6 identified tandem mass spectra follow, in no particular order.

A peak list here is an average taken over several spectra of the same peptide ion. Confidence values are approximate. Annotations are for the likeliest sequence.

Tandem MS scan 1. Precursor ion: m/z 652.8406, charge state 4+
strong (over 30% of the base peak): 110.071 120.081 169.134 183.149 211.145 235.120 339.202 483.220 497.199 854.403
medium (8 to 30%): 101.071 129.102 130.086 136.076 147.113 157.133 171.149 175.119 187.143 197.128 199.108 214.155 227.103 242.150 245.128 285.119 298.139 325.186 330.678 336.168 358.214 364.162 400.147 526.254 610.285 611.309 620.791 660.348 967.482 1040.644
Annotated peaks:
* 169.134 = a2
* 110.071 = imm. H
* 854.403 = y7
* 483.220 = y4
* 120.081 = imm. F
* 298.139 = internal PEA
* 197.128 = b2
* 325.186 = b3
* 285.119 = y2
* 101.071 = imm. Q
* 967.482 = y8
* 330.678 = b6++
* 526.254 = internal PEALD
* 660.348 = b6
* 336.168 = internal PTH
* 611.309 = y5
Best match: PVQPTHLPVPEALDFINEKPTHE
ID confidence: 0.90
PTMs: none
Monoisotopic mass: 2607.3333 Da
Organism: Escherichia coli
Residues whose order the peaks leave open: P1-V2, P4-H6, L7-F15, N17-E18, P20-T21, H22-E23

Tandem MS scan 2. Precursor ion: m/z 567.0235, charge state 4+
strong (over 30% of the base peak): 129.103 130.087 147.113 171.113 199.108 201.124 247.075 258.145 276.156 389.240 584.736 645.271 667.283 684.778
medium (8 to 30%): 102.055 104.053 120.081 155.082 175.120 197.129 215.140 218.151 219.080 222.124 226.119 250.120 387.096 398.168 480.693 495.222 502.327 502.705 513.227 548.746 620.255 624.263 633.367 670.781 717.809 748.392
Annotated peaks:
* 171.113 = a2
* 147.113 = y1
* 129.103 = y1-H2O
* 130.087 = y1-NH3
* 258.145 = y2-H2O
* 276.156 = y2
* 247.075 = internal DM
* 389.240 = y3
* 199.108 = b2
* 102.055 = imm. E
* 155.082 = internal PG
* 398.168 = internal PGAGD
* 502.327 = y4
* 495.222 = internal PPGAGD
* 748.392 = y6
* 219.080 = internal DM-CO
* 226.119 = internal PGA
* 215.140 = internal LT
* 197.129 = internal LT-H2O
* 633.367 = y5
* 104.053 = imm. M
Best match: TPPGAGDEIQLTDAIDMLIEK and a potassium ion in place of a proton (+37.956 Da), position not fixed by the fragments
ID confidence: 0.90
Organism: Escherichia coli

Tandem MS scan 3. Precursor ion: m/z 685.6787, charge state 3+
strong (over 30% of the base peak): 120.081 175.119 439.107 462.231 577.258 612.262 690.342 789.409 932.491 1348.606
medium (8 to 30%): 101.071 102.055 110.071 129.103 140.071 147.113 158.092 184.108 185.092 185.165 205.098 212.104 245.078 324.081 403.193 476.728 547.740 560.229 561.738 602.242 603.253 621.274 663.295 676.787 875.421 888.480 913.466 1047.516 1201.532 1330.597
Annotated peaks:
* 462.231 = y4
* 175.119 = y1
* 690.342 = y6
* 577.258 = y5
* 789.409 = y7
* 888.480 = y8
* 102.055 = imm. E
* 212.104 = b2-H2O
* 560.229 = y5-NH3
* 101.071 = a1
* 913.466 = y17++
* 158.092 = y1-NH3
Best match: QTDELTGLSSLVVLDSAER plus a sodium ion in place of a proton (+21.982 Da), site not determined
ID confidence: 0.90
Organism: Escherichia coli

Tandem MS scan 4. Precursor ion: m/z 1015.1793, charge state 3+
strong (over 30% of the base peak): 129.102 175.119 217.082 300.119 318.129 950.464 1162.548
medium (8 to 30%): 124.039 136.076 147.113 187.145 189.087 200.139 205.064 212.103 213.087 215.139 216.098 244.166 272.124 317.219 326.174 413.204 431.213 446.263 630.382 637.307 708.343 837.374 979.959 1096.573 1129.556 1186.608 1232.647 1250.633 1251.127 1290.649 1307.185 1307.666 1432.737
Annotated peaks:
* 1162.548 = y10
* 318.129 = b3
* 950.464 = y8
* 217.082 = b2
* 300.119 = b3-H2O
* 175.119 = y1
* 708.343 = y6
* 136.076 = imm. Y
* 413.204 = b4-H2O
* 1129.556 = y20++
* 1251.127 = y22++ isotope
* 215.139 = internal TL
* 213.087 = internal PD
* 1307.666 = y23++ isotope
* 431.213 = b4
* 837.374 = y7
* 200.139 = internal AK
* 1250.633 = y22++
* 979.959 = y17++
* 187.145 = internal TL-CO
* 1432.737 = b13
* 1290.649 = y11
* 1307.185 = y23++
* 637.307 = y5
* 326.174 = internal PDI
* 189.087 = a2
Best match: TDTLLEISVLPLDSYAKPDIEANYQGR, carrying a sodium ion in place of a proton (+21.982 Da) at an undetermined site
ID confidence: 0.99
Organism: Escherichia coli

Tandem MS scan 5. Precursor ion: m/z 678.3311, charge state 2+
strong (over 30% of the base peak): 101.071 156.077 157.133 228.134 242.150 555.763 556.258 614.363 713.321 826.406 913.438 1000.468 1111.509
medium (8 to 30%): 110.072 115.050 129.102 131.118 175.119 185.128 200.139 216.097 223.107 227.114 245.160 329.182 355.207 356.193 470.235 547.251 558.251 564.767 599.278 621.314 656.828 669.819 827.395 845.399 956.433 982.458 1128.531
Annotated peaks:
* 1000.468 = y9
* 156.077 = y1
* 228.134 = b2
* 713.321 = y6
* 913.438 = y8
* 242.150 = internal LQ
* 556.258 = y10-H2O++ isotope
* 101.071 = imm. Q
* 555.763 = y10-H2O++
* 826.406 = y7
* 110.072 = imm. H
* 355.207 = y3
* 227.114 = y2
* 621.314 = y11++
* 356.193 = b3
* 216.097 = internal QS
* 115.050 = b1
* 827.395 = y7 isotope
* 1128.531 = y10
* 599.278 = y5
* 329.182 = internal LQS
* 982.458 = y9-H2O
* 564.767 = y10++
* 470.235 = y4
* 200.139 = a2
* 669.819 = precursor-NH3++
Best match: [+43.0058]-ALQSSINEDKAH
ID confidence: 0.99
PTMs: carbamylation on the N-terminus
Monoisotopic mass: 1354.6477 Da
Organism: Escherichia coli
Residues whose order the peaks leave open: none

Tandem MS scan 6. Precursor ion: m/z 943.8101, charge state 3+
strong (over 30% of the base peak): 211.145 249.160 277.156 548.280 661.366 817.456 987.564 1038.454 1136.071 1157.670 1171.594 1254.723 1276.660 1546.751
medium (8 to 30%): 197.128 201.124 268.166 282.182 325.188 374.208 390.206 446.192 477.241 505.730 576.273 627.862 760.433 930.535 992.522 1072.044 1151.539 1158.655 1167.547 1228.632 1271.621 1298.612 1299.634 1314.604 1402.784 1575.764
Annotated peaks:
* 1254.723 = y14
* 817.456 = y9
* 987.564 = y11
* 249.160 = a2
* 211.145 = internal PI
* 661.366 = y7
* 548.280 = y6
* 1157.670 = y13
* 277.156 = b2
* 325.188 = internal PGIG
* 282.182 = internal PIA
* 930.535 = y10
* 477.241 = y5
* 760.433 = y8
* 268.166 = internal PGI
* 374.208 = b3
* 627.862 = y14++
* 1158.655 = y13 isotope
* 390.206 = y4
Best match: IYPIAQC[+79.9663]NNAFIFPGIGLGVIASGASR
ID confidence: 0.90
PTMs: phosphorylation on C7
Monoisotopic mass: 2828.4085 Da
Organism: Escherichia coli
Residues whose order the peaks leave open: I1-Y2, I4-F13, G15-I16, G24-R27

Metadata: Sample from Escherichia coli. Fragment ions were generated by HCD.